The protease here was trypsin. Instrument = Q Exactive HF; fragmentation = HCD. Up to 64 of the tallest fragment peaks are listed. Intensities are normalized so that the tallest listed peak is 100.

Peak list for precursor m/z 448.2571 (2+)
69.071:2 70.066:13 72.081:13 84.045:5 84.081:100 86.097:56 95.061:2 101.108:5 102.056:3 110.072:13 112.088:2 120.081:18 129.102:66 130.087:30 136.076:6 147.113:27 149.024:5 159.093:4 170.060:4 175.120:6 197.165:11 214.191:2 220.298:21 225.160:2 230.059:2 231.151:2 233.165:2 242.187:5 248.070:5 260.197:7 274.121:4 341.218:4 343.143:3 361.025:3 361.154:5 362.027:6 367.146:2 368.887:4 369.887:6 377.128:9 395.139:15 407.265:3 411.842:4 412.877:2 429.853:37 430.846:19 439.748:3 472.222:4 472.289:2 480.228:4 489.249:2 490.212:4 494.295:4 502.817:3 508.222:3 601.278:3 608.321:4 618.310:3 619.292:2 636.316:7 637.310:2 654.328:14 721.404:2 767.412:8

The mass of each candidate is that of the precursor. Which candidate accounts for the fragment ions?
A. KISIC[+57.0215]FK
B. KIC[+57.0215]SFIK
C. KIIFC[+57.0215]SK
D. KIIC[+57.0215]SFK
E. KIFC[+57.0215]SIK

Choice B (KIC[+57.0215]SFIK). Ion matches (b and y): 4 for A, 9 for B, 4 for C, 4 for D and 6 for E.

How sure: 0.99
Annotated peaks: imm(K-17) 84.08; imm(L/I) 86.10; a1 101.11; imm(F) 120.08; y1-18 129.10; y1-17 130.09; y1 147.11; a2 214.19; b2-17 225.16; b2 242.19; y2 260.20; IC[+57.0215]S-18 internal 343.14; IC[+57.0215]S internal 361.15; C[+57.0215]SF-18 internal 377.13; C[+57.0215]SF internal 395.14; y3 407.27; precursor-17^2 439.75; b4-17 472.22; b4 489.25; y4 494.30; IC[+57.0215]SF internal 508.22; a5 608.32; b5-18 618.31; b5-17 619.29; b5 636.32; y5 654.33; y6 767.41